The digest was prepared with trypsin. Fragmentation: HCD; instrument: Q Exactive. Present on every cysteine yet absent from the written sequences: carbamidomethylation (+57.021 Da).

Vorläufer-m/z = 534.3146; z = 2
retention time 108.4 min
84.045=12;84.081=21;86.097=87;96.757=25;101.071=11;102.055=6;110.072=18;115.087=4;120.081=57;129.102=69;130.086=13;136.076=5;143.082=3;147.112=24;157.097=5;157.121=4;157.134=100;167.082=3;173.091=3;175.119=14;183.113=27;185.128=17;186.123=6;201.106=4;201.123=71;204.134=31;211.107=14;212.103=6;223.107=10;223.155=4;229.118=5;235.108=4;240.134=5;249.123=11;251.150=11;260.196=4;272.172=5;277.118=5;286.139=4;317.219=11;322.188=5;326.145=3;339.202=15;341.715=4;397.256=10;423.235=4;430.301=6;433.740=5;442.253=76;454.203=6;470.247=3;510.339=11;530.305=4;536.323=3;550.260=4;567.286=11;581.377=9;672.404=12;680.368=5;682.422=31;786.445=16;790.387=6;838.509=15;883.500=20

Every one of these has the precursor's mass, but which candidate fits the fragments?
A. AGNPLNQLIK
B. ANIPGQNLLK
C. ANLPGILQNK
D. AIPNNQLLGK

Answer: D
Matched b and y fragment ions: 3 for A, 3 for B, 2 for C and 9 for D.

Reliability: 99%
Interpreted peaks:
157.13 a2
86.10 imm L/I
442.25 y8++
129.10 y1-H2O
204.13 y2
147.11 y1
84.08 imm K-NH3
883.50 y8
185.13 b2
786.45 y7
130.09 y1-NH3
84.05 imm Q-NH3
672.40 y6
317.22 y3
567.29 internal-PNNQL
101.07 imm Q
212.10 internal-PN
430.30 y4
454.20 internal-PNNQ
186.12 y2-H2O
433.74 y8-NH3++
680.37 internal-PNNQLL
326.15 internal-PNN